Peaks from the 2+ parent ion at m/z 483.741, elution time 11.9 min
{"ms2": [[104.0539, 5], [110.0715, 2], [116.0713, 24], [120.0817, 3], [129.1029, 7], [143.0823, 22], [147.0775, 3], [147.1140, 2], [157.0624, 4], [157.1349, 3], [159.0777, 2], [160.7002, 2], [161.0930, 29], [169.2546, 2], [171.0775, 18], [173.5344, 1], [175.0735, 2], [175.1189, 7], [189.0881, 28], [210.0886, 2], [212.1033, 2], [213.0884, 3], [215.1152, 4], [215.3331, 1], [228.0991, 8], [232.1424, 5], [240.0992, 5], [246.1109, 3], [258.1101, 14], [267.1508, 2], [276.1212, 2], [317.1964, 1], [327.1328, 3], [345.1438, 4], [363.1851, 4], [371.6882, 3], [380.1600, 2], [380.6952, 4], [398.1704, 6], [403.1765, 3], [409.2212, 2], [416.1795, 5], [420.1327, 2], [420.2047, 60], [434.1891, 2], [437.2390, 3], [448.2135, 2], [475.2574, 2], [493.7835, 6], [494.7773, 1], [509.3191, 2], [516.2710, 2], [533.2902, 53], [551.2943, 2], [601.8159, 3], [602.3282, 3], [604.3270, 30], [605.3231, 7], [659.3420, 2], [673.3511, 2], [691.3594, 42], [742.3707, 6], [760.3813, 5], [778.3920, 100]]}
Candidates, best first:
* STSSALGMGR: 99%
Mods: none | Chemical formula: C37H67N13O15S | Calculated monoisotopic mass: 965.4600 Da | Matched intensity: 76% | From protein: Uncharacterized protein (C3Y92_03600, A0A4P6HHW1) | Residues: 49-58 | Order not fixed by the main ion series: S1-T2
Ion assignments: y1 (175.1189), y2 (232.1424), y3 (363.1851), y4 (420.2047), y5 (533.2902), y5++ (267.1508), y6 (604.3270), y7 (691.3594), y8 (778.3920), b2 (189.0881), b3 (276.1212), b5 (434.1891), y2-NH3 (215.1152), y4-NH3 (403.1765), y7-H2O (673.3511), y8-H2O (760.3813), y8-H2O++ (380.6952), b2-H2O (171.0775), b3-H2O (258.1101), b4-H2O (345.1438), b5-H2O (416.1795), a2 (161.0930), internal SS-CO (147.0775), internal SS-H2O (157.0624), internal SA (159.0777), internal SS (175.0735), internal SSA-H2O (228.0991), internal SSA (246.1109), immonium M (104.0539)

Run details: Sample conditions: material: cells; genotype: wild type; treatment: electron donor: ethanol; dose: 20 mM; medium: sulfate basal medium with cobalt and vitamin B12; time: mid-exponential phase. Digestion: trypsin. These are HCD spectra acquired on Orbitrap Exploris 480.